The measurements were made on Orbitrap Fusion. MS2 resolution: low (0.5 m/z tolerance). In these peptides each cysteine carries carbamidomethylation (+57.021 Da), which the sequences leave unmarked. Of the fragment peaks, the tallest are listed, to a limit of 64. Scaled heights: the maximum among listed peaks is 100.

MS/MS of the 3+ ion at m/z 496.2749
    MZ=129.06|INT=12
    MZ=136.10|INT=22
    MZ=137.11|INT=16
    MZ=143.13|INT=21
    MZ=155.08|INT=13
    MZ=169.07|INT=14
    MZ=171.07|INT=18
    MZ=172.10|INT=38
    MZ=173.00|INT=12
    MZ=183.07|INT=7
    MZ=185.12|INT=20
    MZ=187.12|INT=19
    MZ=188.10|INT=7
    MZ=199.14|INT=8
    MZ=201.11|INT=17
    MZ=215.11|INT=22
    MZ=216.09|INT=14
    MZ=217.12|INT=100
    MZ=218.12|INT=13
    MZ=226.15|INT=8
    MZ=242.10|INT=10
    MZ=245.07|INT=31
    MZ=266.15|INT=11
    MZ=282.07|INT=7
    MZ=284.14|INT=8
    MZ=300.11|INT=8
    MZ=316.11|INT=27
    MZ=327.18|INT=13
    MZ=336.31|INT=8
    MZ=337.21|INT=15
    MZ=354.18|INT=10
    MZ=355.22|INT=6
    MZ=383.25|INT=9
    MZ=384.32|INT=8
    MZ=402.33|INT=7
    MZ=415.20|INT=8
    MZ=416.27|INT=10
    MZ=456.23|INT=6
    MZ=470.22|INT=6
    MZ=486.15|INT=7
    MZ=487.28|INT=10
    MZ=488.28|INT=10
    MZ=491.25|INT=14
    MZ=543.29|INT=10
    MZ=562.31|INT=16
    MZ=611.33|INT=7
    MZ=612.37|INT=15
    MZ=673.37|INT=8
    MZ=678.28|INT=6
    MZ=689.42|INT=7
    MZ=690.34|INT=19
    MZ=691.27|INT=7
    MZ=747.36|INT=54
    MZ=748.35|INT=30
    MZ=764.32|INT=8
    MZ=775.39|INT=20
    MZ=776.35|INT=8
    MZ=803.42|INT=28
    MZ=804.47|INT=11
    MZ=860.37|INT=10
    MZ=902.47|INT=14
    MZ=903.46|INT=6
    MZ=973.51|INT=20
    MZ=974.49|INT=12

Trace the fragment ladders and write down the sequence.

The neutral mass of the precursor (m/z 496.2749, 3+) is 1485.803 Da.

y ladder, read from the C-terminal end, beginning with water plus a proton (19.018):
y? 155.08: +136.06 = residues not identified by this step
y? 226.15: +71.07 = A
y? 354.18: +128.03 = K/Q
y? 491.25: +137.07 = H
y? 562.31: +71.06 = A
y? 690.34: +128.03 = K/Q
y? 803.42: +113.08 = L/I
y? 902.47: +99.05 = V
y? 973.51: +71.04 = A
Last y ion to whole peptide (MH+): 513.30 = residues not identified by this step

Beginning at a proton (1.007), read the b ions from the N-terminus:
b2 215.11: +214.10 = maybe D + V, or L/I + T; order not shown
b4 415.20: +200.09 = maybe A + E, or L/I + S, or T + V; order not shown

Across the two ladders, b 415.20 to the complement of y 973.51: 99.11 = V

From these steps alone: (214.10 Da)(200.09 Da)VAVL(K/Q)AH(K/Q)A(136.06 Da). Mass does not tell L from I, so L stands for either.

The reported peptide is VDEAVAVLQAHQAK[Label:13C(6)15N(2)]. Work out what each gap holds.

The gap of 214.10 is VD, calculated 214.095.
The gap of 200.09 is EA, calculated 200.080.
The gap of 136.06 is K[Label:13C(6)15N(2)], calculated 136.109.
Total: 1485.803 Da calculated, 1485.803 Da from the precursor.

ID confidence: 99%
Ions assigned:
155.08: y1
226.15: y2
354.18: y3
491.25: y4
562.31: y5
690.34: y6
803.42: y7
402.33: y7^2
902.47: y8
973.51: y9
487.28: y9^2
215.11: b2
415.20: b4
673.37: y6-NH3
187.12: a2
316.11: a3
691.27: y6 M+1
804.47: y7 M+1
903.46: y8 M+1
974.49: y9 M+1